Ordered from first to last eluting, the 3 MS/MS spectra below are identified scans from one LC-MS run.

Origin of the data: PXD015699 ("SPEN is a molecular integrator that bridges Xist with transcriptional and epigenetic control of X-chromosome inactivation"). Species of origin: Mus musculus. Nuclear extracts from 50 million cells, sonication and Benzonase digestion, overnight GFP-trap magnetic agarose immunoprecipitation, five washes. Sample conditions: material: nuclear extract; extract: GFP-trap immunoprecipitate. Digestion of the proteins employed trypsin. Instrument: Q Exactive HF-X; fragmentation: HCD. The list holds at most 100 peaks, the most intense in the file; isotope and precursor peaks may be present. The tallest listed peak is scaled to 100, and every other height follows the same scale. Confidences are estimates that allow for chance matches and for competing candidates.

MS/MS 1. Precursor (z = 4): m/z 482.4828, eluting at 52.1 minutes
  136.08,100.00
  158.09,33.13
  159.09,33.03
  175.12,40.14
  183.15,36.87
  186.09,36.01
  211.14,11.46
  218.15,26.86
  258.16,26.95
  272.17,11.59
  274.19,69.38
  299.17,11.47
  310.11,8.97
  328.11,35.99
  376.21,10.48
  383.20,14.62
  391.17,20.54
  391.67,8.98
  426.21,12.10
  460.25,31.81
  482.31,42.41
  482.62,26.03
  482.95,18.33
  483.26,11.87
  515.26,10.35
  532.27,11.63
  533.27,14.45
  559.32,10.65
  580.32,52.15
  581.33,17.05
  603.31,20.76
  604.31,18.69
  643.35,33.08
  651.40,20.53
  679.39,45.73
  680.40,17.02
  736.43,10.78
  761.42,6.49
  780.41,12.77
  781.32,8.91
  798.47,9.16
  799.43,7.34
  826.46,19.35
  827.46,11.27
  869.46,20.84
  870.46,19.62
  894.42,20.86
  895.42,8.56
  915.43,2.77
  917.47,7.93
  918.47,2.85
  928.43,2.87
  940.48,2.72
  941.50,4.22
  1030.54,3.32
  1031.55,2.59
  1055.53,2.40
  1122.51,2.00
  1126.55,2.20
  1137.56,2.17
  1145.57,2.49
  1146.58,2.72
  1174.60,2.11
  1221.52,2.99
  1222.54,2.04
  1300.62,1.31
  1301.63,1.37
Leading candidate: HSQHYQIPDDFVADVR
Probability: 0.90
Calculated monoisotopic mass: 1925.9020 Da
Bond coverage: 7 of 15
Explained peaks:
136.08 → imm. Y
158.09 → y_1-NH3
175.12 → y_1
274.19 → y_2
328.11 → internal PDD
391.17 → b_6^2
391.67 → b_6^2 isotope
460.25 → y_4
559.32 → y_5
894.42 → b_7
895.42 → b_7 isotope
1146.58 → y_10
1221.52 → b_10
1222.54 → b_10 isotope

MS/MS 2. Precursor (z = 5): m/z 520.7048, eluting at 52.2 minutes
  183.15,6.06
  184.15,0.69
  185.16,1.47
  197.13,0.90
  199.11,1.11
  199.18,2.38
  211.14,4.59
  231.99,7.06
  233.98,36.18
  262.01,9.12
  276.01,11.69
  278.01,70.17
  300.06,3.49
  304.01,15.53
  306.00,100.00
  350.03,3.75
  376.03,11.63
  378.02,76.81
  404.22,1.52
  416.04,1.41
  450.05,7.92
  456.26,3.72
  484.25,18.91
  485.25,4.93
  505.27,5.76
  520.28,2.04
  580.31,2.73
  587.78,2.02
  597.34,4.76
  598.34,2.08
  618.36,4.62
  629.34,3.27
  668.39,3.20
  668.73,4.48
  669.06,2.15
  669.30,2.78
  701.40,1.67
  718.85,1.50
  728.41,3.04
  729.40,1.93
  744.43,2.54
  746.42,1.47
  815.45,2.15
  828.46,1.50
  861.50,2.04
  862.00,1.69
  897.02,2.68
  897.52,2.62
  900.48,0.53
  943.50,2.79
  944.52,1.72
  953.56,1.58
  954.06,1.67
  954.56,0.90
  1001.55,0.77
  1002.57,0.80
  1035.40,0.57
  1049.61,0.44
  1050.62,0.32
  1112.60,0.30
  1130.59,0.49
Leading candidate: RTPELPLAPRPLKEGSITQGTPLK
Probability: 0.90
Calculated monoisotopic mass: 2598.4857 Da
Bond coverage: 7 of 23
Explained peaks:
456.26 → a_4
484.25 → b_4
485.25 → b_4 isotope
580.31 → b_5-NH3
597.34 → b_5
598.34 → b_5 isotope
668.39 → y_19^3
668.73 → y_19^3 isotope
669.06 → y_19^3 2nd isotope
744.43 → y_7
861.50 → y_16^2
862.00 → y_16^2 isotope
897.02 → y_17^2
897.52 → y_17^2 isotope
953.56 → y_18^2
954.06 → y_18^2 isotope
954.56 → y_18^2 2nd isotope
1001.55 → y_10
1049.61 → y_20-H2O^2
1112.60 → y_11-H2O

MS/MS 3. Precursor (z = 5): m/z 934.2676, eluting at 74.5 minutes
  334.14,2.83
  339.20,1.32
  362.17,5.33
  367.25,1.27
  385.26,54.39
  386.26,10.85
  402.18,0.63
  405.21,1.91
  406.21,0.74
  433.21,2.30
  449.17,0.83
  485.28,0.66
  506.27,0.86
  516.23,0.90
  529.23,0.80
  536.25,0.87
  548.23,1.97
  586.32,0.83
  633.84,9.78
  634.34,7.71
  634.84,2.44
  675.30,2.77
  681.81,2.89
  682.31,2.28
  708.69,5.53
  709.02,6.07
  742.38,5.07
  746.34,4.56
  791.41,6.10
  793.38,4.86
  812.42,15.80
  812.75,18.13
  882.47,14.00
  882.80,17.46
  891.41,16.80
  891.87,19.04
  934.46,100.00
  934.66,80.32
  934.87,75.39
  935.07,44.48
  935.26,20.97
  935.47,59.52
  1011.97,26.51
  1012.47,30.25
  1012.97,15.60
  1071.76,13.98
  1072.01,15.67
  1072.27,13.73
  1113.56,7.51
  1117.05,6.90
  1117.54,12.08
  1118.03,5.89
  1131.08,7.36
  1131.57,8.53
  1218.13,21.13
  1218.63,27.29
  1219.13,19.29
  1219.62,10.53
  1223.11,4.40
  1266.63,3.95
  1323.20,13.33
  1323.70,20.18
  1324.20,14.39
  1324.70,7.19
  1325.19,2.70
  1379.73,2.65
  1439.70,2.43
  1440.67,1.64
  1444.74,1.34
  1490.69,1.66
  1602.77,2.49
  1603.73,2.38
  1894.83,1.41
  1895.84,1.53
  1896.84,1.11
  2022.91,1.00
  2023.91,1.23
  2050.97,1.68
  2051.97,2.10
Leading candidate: VDFADTEHRYQQQYLQPLPLTHYELVTDTFGHRAPDPLR
Probability: 0.90
Calculated monoisotopic mass: 4666.2993 Da
Bond coverage: 14 of 38
Explained peaks:
334.14 → internal DFA
339.20 → internal LQP
362.17 → b_3
367.25 → y_3-H2O
385.26 → y_3
386.26 → y_3 isotope
402.18 → internal THY
405.21 → a_4
433.21 → b_4
449.17 → internal DFAD
536.25 → b_9^2
548.23 → b_5
633.84 → y_11^2
634.34 → y_11^2 isotope
634.84 → y_11^2 2nd isotope
681.81 → b_11^2
682.31 → b_11^2 isotope
708.69 → y_18^3
709.02 → y_18^3 isotope
742.38 → y_19^3
791.41 → y_14^2
812.42 → y_21^3
812.75 → y_21^3 isotope
882.47 → y_23^3
882.80 → y_23^3 isotope
891.41 → b_14^2
1011.97 → b_16^2
1012.47 → b_16^2 isotope
1012.97 → b_16^2 2nd isotope
1117.05 → b_18^2
1117.54 → b_18^2 isotope
1218.13 → y_21^2
1218.63 → y_21^2 isotope
1219.13 → y_21^2 2nd isotope
1219.62 → y_21^2 3rd isotope
1323.20 → y_23^2
1323.70 → y_23^2 isotope
1324.20 → y_23^2 2nd isotope
1324.70 → y_23^2 3rd isotope
1490.69 → b_12
2022.91 → b_16
2023.91 → b_16 isotope